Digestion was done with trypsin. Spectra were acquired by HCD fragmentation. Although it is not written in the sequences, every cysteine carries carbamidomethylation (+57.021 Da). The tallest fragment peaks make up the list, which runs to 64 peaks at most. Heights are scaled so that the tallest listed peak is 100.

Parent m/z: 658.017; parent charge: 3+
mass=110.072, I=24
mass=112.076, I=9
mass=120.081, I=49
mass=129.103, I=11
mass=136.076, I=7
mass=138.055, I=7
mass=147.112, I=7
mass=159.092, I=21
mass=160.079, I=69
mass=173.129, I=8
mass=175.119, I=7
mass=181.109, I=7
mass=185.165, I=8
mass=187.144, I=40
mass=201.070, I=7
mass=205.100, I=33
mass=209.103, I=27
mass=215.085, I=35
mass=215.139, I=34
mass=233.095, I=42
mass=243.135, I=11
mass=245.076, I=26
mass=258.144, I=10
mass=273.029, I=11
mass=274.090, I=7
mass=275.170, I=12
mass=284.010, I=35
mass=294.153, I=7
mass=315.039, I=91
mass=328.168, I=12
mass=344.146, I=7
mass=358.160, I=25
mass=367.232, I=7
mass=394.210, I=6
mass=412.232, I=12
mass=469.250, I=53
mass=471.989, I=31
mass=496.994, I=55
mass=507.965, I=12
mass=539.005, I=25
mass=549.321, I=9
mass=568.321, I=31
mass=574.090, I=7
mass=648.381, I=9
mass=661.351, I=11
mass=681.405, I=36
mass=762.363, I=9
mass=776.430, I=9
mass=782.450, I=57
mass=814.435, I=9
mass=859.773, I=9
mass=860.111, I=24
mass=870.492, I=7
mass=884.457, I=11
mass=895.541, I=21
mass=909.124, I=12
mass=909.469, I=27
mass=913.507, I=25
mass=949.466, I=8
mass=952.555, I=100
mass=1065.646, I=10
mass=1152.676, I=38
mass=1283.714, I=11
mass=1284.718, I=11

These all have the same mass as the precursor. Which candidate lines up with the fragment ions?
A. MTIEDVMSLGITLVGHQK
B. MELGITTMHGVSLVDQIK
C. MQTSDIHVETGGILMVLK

Option A. Compare the matched b and y ions: 13 for A, 1 for B and 1 for C.

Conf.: 99%
What each peak is:
147.112,y1
275.170,y2
412.232,y3
469.250,y4
568.321,y5
681.405,y6
782.450,y7
895.541,y8
952.555,y9
1065.646,y10
1152.676,y11
1283.714,y12
233.095,b2
129.103,y1-H2O
258.144,y2-NH3
215.085,b2-H2O
328.168,b3-H2O
205.100,a2
294.153,VGH internal
344.146,EDV internal
358.160,IED internal
110.072,immonium H
1284.718,y12 13C